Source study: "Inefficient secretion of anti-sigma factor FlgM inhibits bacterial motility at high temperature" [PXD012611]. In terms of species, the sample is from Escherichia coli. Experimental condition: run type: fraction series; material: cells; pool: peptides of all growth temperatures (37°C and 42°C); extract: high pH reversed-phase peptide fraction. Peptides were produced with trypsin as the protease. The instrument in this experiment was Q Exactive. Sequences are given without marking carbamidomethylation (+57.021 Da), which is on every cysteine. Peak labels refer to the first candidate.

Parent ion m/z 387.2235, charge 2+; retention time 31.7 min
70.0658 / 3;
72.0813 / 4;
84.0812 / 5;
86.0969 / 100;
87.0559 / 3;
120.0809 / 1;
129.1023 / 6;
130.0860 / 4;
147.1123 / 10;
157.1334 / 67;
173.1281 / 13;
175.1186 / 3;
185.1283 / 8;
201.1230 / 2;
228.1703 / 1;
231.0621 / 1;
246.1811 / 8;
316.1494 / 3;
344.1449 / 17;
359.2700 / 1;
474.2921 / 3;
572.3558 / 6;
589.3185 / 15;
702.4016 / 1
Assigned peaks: 147.11 -> y1, 246.18 -> y2, 474.29 -> y4, 589.32 -> y5, 702.40 -> y6, 185.13 -> b2, 129.10 -> y1-H2O, 130.09 -> y1-NH3, 228.17 -> y2-H2O, 157.13 -> a2, 231.06 -> internal DD, 344.14 -> internal IDD, 72.08 -> immonium V, 84.08 -> immonium K-NH3, 86.10 -> immonium L/I
Plausible peptides:
* AIDDLVK | 99%
Calculated mass: 772.4331 Da; Explained intensity: 88%; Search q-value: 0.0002; Measured neutral mass: 772.432 Da; Order not shown by the fragments: D4-L5